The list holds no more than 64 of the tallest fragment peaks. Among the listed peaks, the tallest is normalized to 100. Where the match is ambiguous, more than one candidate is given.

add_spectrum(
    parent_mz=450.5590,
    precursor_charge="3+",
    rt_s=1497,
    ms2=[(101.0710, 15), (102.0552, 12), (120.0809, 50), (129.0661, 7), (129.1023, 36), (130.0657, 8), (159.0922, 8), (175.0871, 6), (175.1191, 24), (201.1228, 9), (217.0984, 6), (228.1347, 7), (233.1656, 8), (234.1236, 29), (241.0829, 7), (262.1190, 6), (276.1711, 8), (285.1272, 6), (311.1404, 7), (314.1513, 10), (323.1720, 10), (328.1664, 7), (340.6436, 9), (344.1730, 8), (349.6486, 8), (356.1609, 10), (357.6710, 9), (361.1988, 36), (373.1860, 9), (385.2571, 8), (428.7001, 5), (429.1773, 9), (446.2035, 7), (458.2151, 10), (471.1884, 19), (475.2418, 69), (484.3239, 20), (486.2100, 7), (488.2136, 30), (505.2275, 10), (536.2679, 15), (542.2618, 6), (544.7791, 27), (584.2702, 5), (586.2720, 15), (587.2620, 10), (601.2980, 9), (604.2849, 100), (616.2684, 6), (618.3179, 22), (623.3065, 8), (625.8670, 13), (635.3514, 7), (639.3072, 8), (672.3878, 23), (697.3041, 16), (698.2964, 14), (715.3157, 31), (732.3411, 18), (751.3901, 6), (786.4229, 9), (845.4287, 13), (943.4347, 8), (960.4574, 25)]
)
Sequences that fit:
  NFKDLQENWR - very high, 99%
Modifications: none | Elemental formula: C60H88N18O18 | Calculated monoisotopic mass: 1348.6524 Da | Mass error: +2.1 ppm | Intensity explained: 60% | Bonds covered: 8 of 9 | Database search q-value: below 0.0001 | Species: Cellulophaga lytica | Precursor neutral mass: 1348.655 Da | Residues whose order the peaks leave open: N1-F2
Ion assignments:
imm Q 101.0710
imm E 102.0552
imm F 120.0809
imm W 159.0922
y1 175.1191
a2 234.1236
b2 262.1190
int FK 276.1711
y2-NH3 344.1730
y5-H2O++ 357.6710
y2 361.1988
b3-NH3 373.1860
y3-NH3 458.2151
y3 475.2418
b4-NH3 488.2136
y8-NH3++ 536.2679
y8++ 544.7791
y4-H2O 586.2720
y4-NH3 587.2620
b5-NH3 601.2980
y4 604.2849
y5-NH3 715.3157
y5 732.3411
y6 845.4287
y7-NH3 943.4347
y7 960.4574

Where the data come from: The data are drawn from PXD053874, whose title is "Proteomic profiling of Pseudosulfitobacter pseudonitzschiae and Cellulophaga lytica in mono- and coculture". The study's record names Cellulophaga lytica and Pseudosulfitobacter pseudonitzschiae. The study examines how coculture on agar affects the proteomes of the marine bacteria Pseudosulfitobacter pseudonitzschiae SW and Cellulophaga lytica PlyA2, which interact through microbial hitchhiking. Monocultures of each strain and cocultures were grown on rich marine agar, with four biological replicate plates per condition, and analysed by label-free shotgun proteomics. The sample was digested using trypsin. The mass spectrometer used was Orbitrap Exploris 480, with HCD as the fragmentation method.